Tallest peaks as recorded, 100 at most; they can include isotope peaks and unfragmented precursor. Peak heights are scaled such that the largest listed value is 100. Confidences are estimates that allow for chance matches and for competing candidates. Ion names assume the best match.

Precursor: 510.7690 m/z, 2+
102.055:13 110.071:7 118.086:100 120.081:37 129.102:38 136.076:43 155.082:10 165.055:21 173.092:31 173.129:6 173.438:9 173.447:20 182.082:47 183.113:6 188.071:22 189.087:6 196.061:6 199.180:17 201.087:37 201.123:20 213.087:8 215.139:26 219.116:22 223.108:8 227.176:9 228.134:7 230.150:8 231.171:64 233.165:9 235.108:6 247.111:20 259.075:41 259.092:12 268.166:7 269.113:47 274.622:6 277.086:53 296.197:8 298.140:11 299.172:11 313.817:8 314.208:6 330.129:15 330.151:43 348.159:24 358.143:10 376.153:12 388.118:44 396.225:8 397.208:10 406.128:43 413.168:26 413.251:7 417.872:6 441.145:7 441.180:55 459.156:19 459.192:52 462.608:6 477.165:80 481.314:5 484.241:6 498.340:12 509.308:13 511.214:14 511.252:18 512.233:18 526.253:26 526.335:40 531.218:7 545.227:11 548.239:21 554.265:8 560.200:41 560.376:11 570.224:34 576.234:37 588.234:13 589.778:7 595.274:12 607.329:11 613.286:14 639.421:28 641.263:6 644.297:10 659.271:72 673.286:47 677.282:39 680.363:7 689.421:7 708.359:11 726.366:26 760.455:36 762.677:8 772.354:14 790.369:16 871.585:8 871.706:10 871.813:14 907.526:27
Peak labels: 118.086: y1; 477.165: b4; 659.271: b6-H2O; 231.171: y2; 388.118: int EEM[+15.9949]-H2O; 330.151: int M[+15.9949]VT-H2O; 406.128: int EEM[+15.9949]; 677.282: b6; 576.234: b5; 201.087: b2; 173.092: a2; 726.366: b7-CH4SO; 413.168: b4-CH4SO; 348.159: int M[+15.9949]VT; 548.239: a5; 459.156: b4-H2O; 512.233: b5-CH4SO; 790.369: b7; 330.129: b3; 613.286: b6-CH4SO; 772.354: b7-H2O; 102.055: imm E; 376.153: int EM[+15.9949]V; 358.143: int EM[+15.9949]V-H2O; 296.197: int VTL-H2O; 314.208: int VTL
Sequence: AEEM[+15.9949]VTLLV
Certainty: 99%
Modifications: oxidation on M4; Calculated mass: 1019.5209 Da; Bonds covered: 7 of 8; Protein match: Nuclear pore complex protein Nup160 (NUP160, Q12769); Position in protein: 1212-1220; Observed mass: 1019.523 Da

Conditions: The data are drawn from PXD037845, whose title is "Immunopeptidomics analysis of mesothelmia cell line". The sample under study is from Homo sapiens. The samples were not digested with a protease. Acquired on Orbitrap Fusion.